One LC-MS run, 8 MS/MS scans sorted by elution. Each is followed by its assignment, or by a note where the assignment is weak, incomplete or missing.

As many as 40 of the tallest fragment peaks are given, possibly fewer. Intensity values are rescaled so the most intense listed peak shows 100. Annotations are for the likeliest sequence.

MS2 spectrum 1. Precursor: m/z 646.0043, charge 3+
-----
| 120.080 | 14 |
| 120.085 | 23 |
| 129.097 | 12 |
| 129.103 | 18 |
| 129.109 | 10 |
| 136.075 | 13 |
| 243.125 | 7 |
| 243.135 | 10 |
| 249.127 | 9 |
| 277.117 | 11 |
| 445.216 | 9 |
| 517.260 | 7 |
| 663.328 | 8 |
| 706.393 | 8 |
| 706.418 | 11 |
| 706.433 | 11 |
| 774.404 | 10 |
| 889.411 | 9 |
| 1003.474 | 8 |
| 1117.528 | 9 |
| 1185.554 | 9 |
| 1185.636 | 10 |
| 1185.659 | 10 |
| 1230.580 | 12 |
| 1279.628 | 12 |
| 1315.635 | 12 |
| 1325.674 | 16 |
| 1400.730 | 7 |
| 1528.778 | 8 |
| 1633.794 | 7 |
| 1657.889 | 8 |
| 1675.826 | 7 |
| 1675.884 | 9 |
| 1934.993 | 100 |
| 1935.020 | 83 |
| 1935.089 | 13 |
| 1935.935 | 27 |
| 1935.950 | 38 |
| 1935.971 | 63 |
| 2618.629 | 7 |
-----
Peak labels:
b12-H2O	1325.674
imm(F)	120.080
b11	1230.580
y6	706.418
b7	774.404
y2-H2O	243.135
b15	1675.884
b8	889.411
b10	1117.528
b8++	445.216
b14	1528.778
b12-H2O++	663.328
b9	1003.474
b15-H2O	1657.889
b13	1400.730
Hits:
#1 GERAMTKDNNLLGKFEL - 90%

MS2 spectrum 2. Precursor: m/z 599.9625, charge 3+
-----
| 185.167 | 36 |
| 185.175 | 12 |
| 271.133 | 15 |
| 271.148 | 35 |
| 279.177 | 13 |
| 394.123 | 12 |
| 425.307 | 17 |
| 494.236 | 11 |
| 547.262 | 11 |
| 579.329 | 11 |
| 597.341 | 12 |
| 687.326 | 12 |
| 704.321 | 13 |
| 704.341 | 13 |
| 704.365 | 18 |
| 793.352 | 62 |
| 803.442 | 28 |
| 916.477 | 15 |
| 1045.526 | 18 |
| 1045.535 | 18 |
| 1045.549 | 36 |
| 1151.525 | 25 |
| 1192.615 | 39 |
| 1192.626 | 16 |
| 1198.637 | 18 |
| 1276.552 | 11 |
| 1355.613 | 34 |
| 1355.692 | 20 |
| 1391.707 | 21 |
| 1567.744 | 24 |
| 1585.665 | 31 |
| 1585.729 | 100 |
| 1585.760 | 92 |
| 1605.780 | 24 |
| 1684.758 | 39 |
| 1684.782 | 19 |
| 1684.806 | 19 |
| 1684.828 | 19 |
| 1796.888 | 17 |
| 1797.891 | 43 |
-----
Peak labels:
y12	1585.729
y12++	793.352
y9	1192.615
a2	185.167
y13	1684.782
y8	1045.535
y7	916.477
y5	704.341
DDY internal	394.123
VQHE internal	494.236
Hits:
#1 LVDDYFELVQHEYK - 90%

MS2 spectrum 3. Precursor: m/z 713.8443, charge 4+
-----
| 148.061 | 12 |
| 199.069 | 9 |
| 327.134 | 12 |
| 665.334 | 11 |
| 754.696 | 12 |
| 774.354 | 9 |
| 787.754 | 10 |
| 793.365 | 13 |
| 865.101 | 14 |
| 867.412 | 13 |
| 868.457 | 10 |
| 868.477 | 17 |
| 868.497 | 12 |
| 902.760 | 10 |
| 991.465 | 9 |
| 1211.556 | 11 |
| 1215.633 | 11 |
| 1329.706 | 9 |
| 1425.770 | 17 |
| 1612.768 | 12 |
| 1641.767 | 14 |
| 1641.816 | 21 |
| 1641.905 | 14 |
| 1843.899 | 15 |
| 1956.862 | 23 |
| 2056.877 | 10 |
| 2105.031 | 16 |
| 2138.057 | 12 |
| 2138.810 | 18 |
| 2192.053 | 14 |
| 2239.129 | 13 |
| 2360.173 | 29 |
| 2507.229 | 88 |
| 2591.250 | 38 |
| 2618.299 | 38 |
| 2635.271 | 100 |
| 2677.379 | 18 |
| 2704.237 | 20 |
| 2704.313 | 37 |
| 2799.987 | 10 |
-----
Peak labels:
y22-H2O	2618.299
y14	1641.816
y7	868.477
y16	1843.899
y1	148.061
b3-H2O	327.134
y19+++	754.696
b10	1211.556
b8-H2O	991.465
b2-H2O	199.069
Hits:
#1 DTQFVRFDSDAASQRMEPRAPWIE - 60%

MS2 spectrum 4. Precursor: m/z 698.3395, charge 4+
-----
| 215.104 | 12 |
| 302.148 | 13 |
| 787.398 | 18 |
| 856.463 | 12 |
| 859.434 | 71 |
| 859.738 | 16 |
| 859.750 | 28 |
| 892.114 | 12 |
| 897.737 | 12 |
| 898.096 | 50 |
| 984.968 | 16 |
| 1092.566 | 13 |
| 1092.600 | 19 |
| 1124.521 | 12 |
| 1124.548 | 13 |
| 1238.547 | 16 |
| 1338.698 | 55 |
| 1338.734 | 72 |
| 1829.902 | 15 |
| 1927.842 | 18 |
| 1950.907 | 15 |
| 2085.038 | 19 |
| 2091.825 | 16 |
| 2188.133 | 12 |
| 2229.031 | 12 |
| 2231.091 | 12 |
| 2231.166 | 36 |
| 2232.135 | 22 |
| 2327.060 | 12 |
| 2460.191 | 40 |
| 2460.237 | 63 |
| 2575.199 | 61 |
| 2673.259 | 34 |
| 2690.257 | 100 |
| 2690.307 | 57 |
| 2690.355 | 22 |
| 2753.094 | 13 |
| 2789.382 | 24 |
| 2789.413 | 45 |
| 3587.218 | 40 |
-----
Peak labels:
y22+++	859.434
y12	1338.698
y23-H2O	2673.259
y19	2232.135
y18	2085.038
y20+++	787.398
y17-NH3++	984.968
y16	1829.902
y2	302.148
y9-NH3	1092.566
y7	856.463
b2	215.104
Hits:
#1 VDDTQFVRFDNDAASPRMVPRAPW - 90%

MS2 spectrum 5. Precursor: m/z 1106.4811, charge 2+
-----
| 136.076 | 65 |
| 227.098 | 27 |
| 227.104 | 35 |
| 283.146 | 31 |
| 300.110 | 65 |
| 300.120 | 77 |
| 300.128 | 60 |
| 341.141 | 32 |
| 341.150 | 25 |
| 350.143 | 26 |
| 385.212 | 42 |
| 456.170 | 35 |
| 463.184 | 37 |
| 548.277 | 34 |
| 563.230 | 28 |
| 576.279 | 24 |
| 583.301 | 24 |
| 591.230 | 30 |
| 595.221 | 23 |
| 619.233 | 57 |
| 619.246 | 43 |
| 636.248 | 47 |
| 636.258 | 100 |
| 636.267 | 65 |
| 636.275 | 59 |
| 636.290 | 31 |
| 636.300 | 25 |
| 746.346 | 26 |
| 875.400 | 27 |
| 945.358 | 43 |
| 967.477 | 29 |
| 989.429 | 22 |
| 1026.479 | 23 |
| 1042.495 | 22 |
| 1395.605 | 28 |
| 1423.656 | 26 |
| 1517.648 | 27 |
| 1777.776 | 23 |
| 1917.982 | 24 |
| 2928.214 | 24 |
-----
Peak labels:
y5	636.258
imm(Y)	136.076
y5-NH3	619.233
b4	463.184
b8	875.400
Hits:
#1 YPSDIAVEWESNGQPENNY - 60%

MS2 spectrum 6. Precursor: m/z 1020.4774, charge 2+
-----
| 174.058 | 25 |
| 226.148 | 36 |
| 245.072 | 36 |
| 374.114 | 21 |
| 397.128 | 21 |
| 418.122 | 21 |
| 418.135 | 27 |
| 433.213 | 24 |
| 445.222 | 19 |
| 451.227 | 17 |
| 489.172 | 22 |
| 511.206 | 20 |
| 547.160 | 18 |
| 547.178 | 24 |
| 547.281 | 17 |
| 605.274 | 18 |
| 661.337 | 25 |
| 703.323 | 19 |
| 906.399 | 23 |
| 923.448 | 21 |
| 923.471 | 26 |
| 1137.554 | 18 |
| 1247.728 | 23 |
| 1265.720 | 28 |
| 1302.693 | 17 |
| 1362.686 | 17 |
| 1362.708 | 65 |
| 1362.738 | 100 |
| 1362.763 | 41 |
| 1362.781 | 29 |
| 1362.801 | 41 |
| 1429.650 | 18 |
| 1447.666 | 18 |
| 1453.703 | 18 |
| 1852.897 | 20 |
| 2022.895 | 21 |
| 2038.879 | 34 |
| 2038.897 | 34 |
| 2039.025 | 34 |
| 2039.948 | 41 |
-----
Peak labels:
y12	1362.738
parent	2039.948
b1	174.058
y6	661.337
b4	547.178
y8	923.448
b3	418.122
Hits:
#1 (+42.01)-MEDEMPKTLYVGNLSRD - 90%

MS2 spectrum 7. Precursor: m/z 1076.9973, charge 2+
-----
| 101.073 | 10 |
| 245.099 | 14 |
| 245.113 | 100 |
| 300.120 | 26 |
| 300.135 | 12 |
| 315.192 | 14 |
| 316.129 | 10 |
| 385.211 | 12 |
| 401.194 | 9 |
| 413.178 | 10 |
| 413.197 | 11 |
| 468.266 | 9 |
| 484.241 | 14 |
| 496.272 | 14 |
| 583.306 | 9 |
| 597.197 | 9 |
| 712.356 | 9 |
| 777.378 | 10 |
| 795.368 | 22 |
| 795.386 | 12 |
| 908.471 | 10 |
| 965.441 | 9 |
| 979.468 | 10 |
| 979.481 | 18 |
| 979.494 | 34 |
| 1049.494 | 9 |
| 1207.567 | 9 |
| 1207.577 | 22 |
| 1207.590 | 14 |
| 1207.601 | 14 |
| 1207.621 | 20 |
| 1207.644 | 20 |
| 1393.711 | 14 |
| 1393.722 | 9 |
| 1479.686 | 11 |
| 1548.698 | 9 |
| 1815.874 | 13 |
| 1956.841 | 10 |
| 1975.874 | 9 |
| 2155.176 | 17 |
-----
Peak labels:
y2	245.113
b9	979.494
PSD internal	300.120
b7	795.368
b11	1207.601
PSDIA internal	484.241
PSDIAV internal	583.306
Hits:
#1 KGFYPSDIAVEWESNGQPE - 60%

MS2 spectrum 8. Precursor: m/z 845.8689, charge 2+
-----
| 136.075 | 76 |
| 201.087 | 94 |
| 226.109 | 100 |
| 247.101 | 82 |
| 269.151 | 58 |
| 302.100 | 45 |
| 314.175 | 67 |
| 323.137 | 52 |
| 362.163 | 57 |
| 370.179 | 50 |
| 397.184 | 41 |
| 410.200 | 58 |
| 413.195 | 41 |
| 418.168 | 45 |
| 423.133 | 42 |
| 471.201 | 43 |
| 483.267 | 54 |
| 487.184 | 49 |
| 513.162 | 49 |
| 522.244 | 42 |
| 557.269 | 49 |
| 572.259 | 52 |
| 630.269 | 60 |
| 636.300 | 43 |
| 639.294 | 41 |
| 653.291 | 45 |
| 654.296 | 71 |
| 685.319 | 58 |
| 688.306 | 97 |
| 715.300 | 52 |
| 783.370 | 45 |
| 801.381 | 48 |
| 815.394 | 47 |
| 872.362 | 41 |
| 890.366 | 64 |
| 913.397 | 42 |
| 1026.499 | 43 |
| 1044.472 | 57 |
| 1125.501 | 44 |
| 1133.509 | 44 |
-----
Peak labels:
b6	688.306
b2	201.087
y3	247.101
b3	314.175
y9	890.366
b9	1044.472
b5	557.269
b7	801.381
DAD internal	302.100
b7-H2O	783.370
Hits:
#1 AELQDMINEVDADGNG - 90%

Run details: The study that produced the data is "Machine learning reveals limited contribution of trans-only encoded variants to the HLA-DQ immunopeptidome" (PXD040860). The sample is from Homo sapiens. Conditions of this sample: run type: fraction series; strain: IHW09031; material: HLA-homozygous B lymphoblastoid cells; medium: RPMI with 15% fetal bovine serum and sodium pyruvate; extract: HLA-DQ-bound peptides (SPVL3 antibody affinity eluate); fraction: RP-HPLC fraction 23. No protease was added before measurement. For these measurements the instrument was TripleTOF 5600.